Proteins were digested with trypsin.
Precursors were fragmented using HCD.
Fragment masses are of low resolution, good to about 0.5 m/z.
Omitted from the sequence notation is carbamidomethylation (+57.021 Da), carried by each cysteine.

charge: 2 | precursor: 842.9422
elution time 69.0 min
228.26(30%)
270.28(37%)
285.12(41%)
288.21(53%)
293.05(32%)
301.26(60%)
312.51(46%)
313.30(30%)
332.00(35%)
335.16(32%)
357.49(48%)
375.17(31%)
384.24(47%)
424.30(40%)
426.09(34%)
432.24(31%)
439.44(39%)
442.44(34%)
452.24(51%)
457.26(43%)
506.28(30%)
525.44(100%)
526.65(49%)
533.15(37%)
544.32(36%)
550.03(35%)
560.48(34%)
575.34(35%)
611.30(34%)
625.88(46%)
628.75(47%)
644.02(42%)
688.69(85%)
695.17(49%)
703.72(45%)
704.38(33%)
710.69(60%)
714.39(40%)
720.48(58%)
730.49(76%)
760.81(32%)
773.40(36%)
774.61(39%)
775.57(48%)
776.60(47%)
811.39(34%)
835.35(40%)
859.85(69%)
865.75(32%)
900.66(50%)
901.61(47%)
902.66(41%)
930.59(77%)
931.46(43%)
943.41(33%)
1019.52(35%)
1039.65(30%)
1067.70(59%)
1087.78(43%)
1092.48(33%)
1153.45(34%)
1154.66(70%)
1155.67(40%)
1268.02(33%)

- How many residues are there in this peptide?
  Its length is 16 residues.

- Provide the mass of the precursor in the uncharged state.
  1683.870 Da = 2 × (m/z − 1.00728).

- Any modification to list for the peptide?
  Negative.

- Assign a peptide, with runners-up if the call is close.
  #1 FGVNLSHAGQVAELSR: 99%

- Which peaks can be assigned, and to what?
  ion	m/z
y3	375.17
y5	575.34
y9	930.59
y9 iso1	931.46
y10	1067.70
y11	1154.66
y11 iso1	1155.67
y12	1268.02

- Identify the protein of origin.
  Exopolyphosphatase (DR_A0185, Q9RYW9), residues 334 to 349.

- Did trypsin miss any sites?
  Zero missed sites.